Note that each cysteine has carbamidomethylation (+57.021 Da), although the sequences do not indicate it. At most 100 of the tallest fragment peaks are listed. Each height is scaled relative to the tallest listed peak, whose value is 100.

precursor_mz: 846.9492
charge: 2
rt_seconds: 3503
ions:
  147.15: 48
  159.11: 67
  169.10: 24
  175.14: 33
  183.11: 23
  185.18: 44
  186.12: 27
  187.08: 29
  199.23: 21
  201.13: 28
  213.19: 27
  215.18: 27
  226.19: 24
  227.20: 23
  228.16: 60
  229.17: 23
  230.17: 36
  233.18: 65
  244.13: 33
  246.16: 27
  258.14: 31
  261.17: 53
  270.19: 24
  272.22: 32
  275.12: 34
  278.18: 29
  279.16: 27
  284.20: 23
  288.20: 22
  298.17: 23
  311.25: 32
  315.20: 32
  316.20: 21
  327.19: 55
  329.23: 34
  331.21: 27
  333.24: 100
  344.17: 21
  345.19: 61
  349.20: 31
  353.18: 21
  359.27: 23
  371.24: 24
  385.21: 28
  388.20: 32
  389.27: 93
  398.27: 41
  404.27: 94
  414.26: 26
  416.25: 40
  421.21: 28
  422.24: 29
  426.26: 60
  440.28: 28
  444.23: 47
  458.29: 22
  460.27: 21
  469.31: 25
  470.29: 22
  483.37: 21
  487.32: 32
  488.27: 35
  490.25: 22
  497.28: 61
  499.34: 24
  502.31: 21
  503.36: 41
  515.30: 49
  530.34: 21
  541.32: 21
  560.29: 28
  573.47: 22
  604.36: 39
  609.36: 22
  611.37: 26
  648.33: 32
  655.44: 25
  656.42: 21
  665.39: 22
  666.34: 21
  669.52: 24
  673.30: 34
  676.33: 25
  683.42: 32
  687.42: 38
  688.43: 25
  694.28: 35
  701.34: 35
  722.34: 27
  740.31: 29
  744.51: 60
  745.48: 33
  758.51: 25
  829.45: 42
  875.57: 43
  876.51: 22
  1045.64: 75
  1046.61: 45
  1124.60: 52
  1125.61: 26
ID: LFCNIGLMGPQITTK [fairly high]
Molecular formula: C75H125N19O21S2; Calculated monoisotopic mass: 1691.8739 Da; Matched intensity: 17%; Bonds covered: 8 of 14; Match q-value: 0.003; Organism: Trypanosoma brucei; Measured neutral mass: 1691.884 Da; Order not fixed by the main ion series: L1-F2, N4-I5, G6-L7, P10-I12
Labelled peaks:
| m/z | ion |
|---|---|
| 1045.64 | y10 |
| 233.18 | a2 |
| 744.51 | y7 |
| 261.17 | b2 |
| 147.15 | y1 |
| 1046.61 | y10+i |
| 875.57 | y8 |
| 687.42 | y6 |
| 745.48 | y7+i |
| 648.33 | b5 |
| 349.20 | y3 |
| 421.21 | b3 |
| 331.21 | y3-18 |
| 876.51 | y8+i |

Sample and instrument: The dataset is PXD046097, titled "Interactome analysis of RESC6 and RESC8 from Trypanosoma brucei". The biological material was derived from Trypanosoma brucei. Recorded for this sample: strain: procyclic form 29-13; material: mitochondrial extract; extract: streptavidin pulldown of biotinylated proteins; genotype: RESC8-TurboID, RESC14 RNAi. Enzyme: trypsin. Data were collected with HCD fragmentation on Orbitrap Fusion Lumos. Expect fragment mass errors of up to 0.5 m/z.